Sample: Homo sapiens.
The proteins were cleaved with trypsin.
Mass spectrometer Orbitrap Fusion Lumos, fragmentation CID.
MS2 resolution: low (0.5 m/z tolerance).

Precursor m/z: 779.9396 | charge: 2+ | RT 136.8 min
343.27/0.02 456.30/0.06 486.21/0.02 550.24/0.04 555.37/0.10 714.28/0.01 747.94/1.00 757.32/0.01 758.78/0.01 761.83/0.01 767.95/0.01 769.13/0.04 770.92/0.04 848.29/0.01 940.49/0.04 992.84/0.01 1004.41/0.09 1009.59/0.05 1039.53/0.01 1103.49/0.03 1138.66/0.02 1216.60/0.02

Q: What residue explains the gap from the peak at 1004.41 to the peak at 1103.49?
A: A residue mass of 99.07, that of valine (V), matches the observed gap of 99.08.

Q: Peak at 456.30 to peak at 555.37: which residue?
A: The gap equals 99.07 and corresponds to valine (V), which has a residue mass of 99.07.

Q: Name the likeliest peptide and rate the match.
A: [TMT6plex]-LLVPEIDEVM[Oxidation]R (0.99)

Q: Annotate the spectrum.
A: 343.27 b1, 456.30 b2, 550.24 y4, 555.37 b3, 770.92 parent-H2O 2+, 1004.41 y8, 1009.59 b7, 1103.49 y9, 1138.66 b8

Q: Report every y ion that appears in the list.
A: y4, y8 and y9.

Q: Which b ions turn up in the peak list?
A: b1, b2, b3, b7 and b8.

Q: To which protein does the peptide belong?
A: Small subunit processome component 20 homolog (UTP20, O75691), residues 2236 to 2246.

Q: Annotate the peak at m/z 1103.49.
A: The m/z 1103.49 peak is y9, meaning the last 9 residues (VPEIDEVMR), charge 1+.